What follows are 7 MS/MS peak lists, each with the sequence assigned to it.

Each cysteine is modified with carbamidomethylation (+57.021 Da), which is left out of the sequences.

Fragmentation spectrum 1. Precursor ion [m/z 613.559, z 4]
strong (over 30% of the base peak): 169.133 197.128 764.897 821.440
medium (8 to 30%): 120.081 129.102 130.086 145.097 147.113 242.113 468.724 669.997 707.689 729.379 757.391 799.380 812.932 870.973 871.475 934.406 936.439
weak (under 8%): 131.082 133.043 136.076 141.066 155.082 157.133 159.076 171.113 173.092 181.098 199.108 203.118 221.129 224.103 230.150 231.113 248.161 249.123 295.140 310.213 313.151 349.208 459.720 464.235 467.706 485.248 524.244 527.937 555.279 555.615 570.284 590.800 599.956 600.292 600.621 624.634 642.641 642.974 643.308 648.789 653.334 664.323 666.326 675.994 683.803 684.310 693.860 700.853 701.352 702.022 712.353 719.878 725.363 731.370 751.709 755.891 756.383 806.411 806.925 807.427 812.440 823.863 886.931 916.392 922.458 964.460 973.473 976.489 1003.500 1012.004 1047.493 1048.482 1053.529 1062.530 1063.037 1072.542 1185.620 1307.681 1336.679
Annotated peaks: imm F = 120.081; y(1)-18 = 129.102; y(1)-17 = 130.086; a(2) = 131.082; b(2)-18 = 141.066; y(1) = 147.113; b(2) = 159.076; y(2)-18 = 230.150; b(3)-18 = 242.113; y(2) = 248.161; b(4)-18 = 313.151; y(3) = 349.208; y(8)-18(2+) = 459.720; y(4) = 464.235; y(8)(2+) = 468.724; b(7)-18 = 570.284; y(19)(3+) = 669.997; y(20)(3+) = 707.689; y(6) = 712.353; y(21)(3+) = 731.370; y(7) = 799.380; y(8) = 936.439
Shortlist:
- GTTAIGSARDTVANTVHSTFDTTK [probable, 90%]
Theoretical neutral mass: 2450.2037 Da
Observed mass: 2450.207 Da

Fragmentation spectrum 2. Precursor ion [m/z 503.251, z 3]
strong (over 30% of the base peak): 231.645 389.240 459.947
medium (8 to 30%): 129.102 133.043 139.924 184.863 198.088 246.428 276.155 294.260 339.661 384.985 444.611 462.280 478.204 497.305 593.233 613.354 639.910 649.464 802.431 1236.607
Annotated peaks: y(1)-18 = 129.102; y(2) = 276.155; y(3) = 389.240; b(4) = 478.204; b(5) = 593.233; y(5)-17 = 613.354; y(7) = 802.431
Shortlist:
- DPQHDIGDQILEK [probable, 90%]
Theoretical neutral mass: 1506.7314 Da
Observed mass: 1506.731 Da

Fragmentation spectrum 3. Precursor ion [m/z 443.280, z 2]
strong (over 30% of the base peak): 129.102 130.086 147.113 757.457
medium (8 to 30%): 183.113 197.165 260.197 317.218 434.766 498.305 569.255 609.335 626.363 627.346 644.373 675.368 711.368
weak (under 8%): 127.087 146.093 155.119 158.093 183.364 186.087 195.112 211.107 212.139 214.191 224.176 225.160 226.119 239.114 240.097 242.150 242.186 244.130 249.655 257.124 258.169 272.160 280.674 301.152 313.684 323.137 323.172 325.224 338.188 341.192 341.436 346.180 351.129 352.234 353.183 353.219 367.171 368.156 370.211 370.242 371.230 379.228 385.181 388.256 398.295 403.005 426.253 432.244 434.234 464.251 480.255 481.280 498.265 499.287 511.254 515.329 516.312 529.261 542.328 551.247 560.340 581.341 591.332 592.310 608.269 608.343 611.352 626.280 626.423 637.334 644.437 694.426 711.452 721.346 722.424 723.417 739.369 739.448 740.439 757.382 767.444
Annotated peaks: y(1)-18 = 129.102; y(1)-17 = 130.086; y(1) = 147.113; a(2) = 214.191; b(2)-18 = 224.176; b(2)-17 = 225.160; LQ internal = 242.150; b(2) = 242.186; b(4)(2+) = 249.655; QQ internal = 257.124; y(2) = 260.197; b(5)(2+) = 313.684; b(3)-18 = 352.234; b(3)-17 = 353.219; LQQ internal = 370.211; b(3) = 370.242; y(3)-17 = 371.230; y(6)(2+) = 379.228; QQQ internal = 385.181; y(3) = 388.256; parent-17(2+) = 434.766; b(4)-17 = 481.280; LQQQ internal = 498.265; b(4) = 498.305; y(4)-17 = 499.287; y(4) = 516.312; b(5)-17 = 609.335; b(5) = 626.363; y(5)-17 = 627.346; y(5) = 644.373; a(6) = 711.452; b(6)-17 = 722.424; b(6) = 739.448; y(6) = 757.457
Shortlist:
- KLQQQLK [secure, 98%]
Theoretical neutral mass: 884.5444 Da
Observed mass: 884.545 Da

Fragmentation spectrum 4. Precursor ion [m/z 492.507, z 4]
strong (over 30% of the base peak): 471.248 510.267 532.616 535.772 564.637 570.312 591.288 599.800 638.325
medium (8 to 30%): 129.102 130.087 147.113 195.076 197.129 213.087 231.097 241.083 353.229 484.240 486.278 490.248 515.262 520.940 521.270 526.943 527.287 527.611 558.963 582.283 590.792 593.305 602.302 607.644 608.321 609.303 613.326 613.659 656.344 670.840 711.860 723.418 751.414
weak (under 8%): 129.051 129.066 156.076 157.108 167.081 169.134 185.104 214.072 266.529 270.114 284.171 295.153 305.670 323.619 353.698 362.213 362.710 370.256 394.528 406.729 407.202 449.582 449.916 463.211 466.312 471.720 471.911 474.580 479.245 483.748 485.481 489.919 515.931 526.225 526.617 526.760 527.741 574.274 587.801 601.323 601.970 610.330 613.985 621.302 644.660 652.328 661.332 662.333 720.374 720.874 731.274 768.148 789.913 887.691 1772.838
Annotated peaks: y(1)-18 = 129.102; y(1)-17 = 130.087; y(1) = 147.113; a(2) = 231.097; b(2)-18 = 241.083; y(2) = 284.171; y(6)(2+) = 406.729; y(7)(2+) = 471.248; b(4)-18 = 510.267; y(8)-18(2+) = 526.760; y(12)(3+) = 532.616; y(8)(2+) = 535.772; y(13)(3+) = 570.312; y(9)-18(2+) = 590.792; y(9)-17(2+) = 591.288; y(9)(2+) = 599.800; b(14)(3+) = 607.644; y(14)(3+) = 613.326; y(14)(3+) M+1 = 613.659; b(5)-18 = 638.325; b(5) = 656.344; y(11)-17(2+) = 711.860; y(11)(2+) = 720.374; y(11)(2+) M+1 = 720.874; b(6)-18 = 751.414; y(12)-17(2+) = 789.913
Shortlist:
- EELRQIQEERSERHK [secure, 99%]
Theoretical neutral mass: 1965.9980 Da
Observed mass: 1965.999 Da

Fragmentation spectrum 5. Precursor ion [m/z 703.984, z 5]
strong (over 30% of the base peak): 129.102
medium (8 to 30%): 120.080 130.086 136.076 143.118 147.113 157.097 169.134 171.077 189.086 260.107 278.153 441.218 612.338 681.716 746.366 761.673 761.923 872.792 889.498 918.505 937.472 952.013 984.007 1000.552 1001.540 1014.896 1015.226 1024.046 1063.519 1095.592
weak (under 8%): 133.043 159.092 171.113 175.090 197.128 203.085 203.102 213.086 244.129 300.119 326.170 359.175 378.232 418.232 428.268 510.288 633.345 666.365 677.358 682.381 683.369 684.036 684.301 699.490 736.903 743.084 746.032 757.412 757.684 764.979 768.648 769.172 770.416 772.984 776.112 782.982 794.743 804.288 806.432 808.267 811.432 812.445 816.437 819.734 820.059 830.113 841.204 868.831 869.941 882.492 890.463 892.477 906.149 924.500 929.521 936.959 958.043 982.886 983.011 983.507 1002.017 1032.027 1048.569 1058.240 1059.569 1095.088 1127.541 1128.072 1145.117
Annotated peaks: imm F = 120.080; a(2) = 129.102; y(1)-17 = 130.086; imm Y = 136.076; y(1) = 147.113; b(2) = 157.097; b(3) = 244.129; y(2) = 278.153; y(3) = 441.218; y(15)(3+) = 612.338; y(10)(2+) = 633.345; y(6) = 816.437; y(14)(2+) = 882.492; y(7) = 929.521; y(8) = 1000.552; y(26)(3+) = 1014.896; y(26)(3+) M+1 = 1015.226; y(17)(2+) = 1024.046; y(18)(2+) = 1059.569; y(19)(2+) = 1095.088; y(19)(2+) M+1 = 1095.592
Shortlist:
- GVSTEPFLRQIVAAPDARLTQHQALVLYYMK [secure, 99%]
Theoretical neutral mass: 3514.8759 Da
Observed mass: 3514.884 Da

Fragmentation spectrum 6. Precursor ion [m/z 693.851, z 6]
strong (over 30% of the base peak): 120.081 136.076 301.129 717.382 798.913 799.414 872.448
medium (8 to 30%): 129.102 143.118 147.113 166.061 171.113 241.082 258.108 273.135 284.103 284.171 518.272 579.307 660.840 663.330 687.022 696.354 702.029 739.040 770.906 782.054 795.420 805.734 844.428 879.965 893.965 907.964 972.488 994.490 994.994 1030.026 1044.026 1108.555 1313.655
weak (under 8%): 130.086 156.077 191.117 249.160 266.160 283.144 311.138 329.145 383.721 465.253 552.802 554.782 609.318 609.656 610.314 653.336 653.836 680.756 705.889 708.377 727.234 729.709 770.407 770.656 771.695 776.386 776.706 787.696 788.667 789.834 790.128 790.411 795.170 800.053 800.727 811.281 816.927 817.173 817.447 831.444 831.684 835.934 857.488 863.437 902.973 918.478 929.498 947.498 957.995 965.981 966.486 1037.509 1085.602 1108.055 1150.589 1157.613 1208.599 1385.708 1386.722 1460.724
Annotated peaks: imm F = 120.081; y(1)-18 = 129.102; y(1)-17 = 130.086; imm Y = 136.076; y(1) = 147.113; QE internal = 258.108; y(2)-18 = 266.160; a(2) = 273.135; FY-28 internal = 283.144; y(2) = 284.171; b(2) = 301.129; FY internal = 311.138; QEA internal = 329.145; b(6)(2+) = 383.721; b(7)(2+) = 465.253; y(4) = 518.272; y(9)(2+) = 552.802; b(9)(2+) = 579.307; y(10)(2+) = 610.314; y(11)(2+) = 660.840; b(17)(3+) = 663.330; b(18)(3+) = 696.354; y(12)-18(2+) = 708.377; y(12)(2+) = 717.382; b(19)(3+) = 739.040; b(20)(3+) = 782.054; y(13)(2+) = 798.913; y(13)(2+) M+1 = 799.414; y(21)(3+) = 800.727; b(21)(3+) = 805.734; y(14)-18(2+) = 863.437; y(14)(2+) = 872.448; b(14)(2+) = 879.965; y(15)(2+) = 907.964; b(7) = 929.498; b(16)(2+) = 965.981; b(16)(2+) M+1 = 966.486; y(16)(2+) = 972.488; b(17)(2+) = 994.490; b(17)(2+) M+1 = 994.994; b(18)(2+) = 1044.026; b(19)(2+) = 1108.055; b(19)(2+) M+1 = 1108.555; b(9) = 1157.613; b(11) = 1385.708; b(11) M+1 = 1386.722
Shortlist:
- YHPRVLYIDIDVHHGDGVQEAFYLTDRVMTVSFHK [secure, 99%]
Theoretical neutral mass: 4157.0582 Da
Observed mass: 4157.062 Da

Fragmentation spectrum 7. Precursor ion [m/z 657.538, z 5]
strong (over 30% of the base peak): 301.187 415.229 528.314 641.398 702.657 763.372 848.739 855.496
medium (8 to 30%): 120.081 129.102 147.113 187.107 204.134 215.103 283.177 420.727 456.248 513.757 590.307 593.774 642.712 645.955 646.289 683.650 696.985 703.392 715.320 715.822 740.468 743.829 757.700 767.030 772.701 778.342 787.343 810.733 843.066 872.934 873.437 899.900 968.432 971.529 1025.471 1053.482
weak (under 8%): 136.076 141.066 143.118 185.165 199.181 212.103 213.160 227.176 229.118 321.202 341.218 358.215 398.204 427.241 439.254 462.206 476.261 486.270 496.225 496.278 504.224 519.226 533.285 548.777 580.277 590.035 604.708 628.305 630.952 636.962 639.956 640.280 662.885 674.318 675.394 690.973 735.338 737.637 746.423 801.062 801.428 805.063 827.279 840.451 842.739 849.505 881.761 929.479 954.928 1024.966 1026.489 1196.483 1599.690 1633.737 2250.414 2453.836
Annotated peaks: y(1)-18 = 129.102; imm Y = 136.076; y(1) = 147.113; VL-28 internal = 185.165; y(2)-17 = 187.107; LL-28 internal = 199.181; y(2) = 204.134; NP internal = 212.103; VL internal = 213.160; DV internal = 215.103; LL internal = 227.176; LD internal = 229.118; y(3)-18 = 283.177; y(3) = 301.187; y(6)(2+) = 321.202; LLN internal = 341.218; y(4)-17 = 398.204; y(4) = 415.229; b(8)(2+) = 420.727; b(5) = 427.241; PLLD internal = 439.254; b(9)(2+) = 456.248; PQHL internal = 476.261; b(14)(3+) = 496.225; b(10)(2+) = 513.757; y(5) = 528.314; PQHLG internal = 533.285; b(6) = 590.307; b(11)(2+) = 593.774; y(6) = 641.398; b(18)(3+) = 645.955; b(18)(3+) M+1 = 646.289; a(7) = 675.394; b(19)(3+) = 683.650; b(20)(3+) = 702.657; b(7) = 703.392; b(13)(2+) = 715.320; b(13)(2+) M+1 = 715.822; y(7) = 740.468; b(14)(2+) = 743.829; b(22)(3+) = 772.701; b(15)-18(2+) = 778.342; b(15)(2+) = 787.343; b(8) = 840.451; b(24)(3+) = 848.739; y(8) = 855.496; b(25)(3+) = 881.761; b(17)(2+) = 899.900; b(18)(2+) = 968.432; b(19)(2+) = 1024.966; b(19)(2+) M+1 = 1025.471; b(20)(2+) = 1053.482
Shortlist:
- RGAAAYIHADCENGSPQHLGPLLDVLLNPGK [secure, 99%]
Theoretical neutral mass: 3282.6568 Da
Observed mass: 3282.654 Da

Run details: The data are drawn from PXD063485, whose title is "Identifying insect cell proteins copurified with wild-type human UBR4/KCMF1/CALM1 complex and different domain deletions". Material from Trichoplusia ni was analysed. Proteolytic enzyme: trypsin. Instrument and fragmentation method: Orbitrap Exploris 480, HCD.